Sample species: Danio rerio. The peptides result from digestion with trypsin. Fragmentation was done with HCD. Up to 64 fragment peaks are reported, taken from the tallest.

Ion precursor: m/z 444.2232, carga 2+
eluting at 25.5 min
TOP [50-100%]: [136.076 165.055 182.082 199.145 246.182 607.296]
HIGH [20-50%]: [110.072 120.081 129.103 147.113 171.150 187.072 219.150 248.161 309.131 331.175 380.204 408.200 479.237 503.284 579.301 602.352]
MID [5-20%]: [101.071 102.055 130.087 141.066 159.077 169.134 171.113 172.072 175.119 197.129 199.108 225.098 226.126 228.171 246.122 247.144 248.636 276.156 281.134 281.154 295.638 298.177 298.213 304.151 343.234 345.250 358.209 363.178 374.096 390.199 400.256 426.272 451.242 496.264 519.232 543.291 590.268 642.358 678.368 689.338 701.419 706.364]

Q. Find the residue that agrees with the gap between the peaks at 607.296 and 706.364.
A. With a residue mass of 99.068, valine (V) matches the gap of 99.068.

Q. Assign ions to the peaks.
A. 182.08: y1 +Y, 172.07: b3 +GGG, 309.13: b4 +H, 408.20: b5 +V, 479.24: b6 +A, 607.30: b7 +Q, 304.15: b7^2+, 706.36: b8 +V, 590.27: b7-NH3, 295.64: b7-NH3^2+, 689.34: b8-NH3, 281.13: a4, 380.20: a5, 451.24: a6, 579.30: a7, 678.37: a8, 101.07: Imm-Q, 110.07: Imm-H, 136.08: Imm-Y

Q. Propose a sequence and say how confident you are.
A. GGGHVAQVY
Chance of being right: 0.99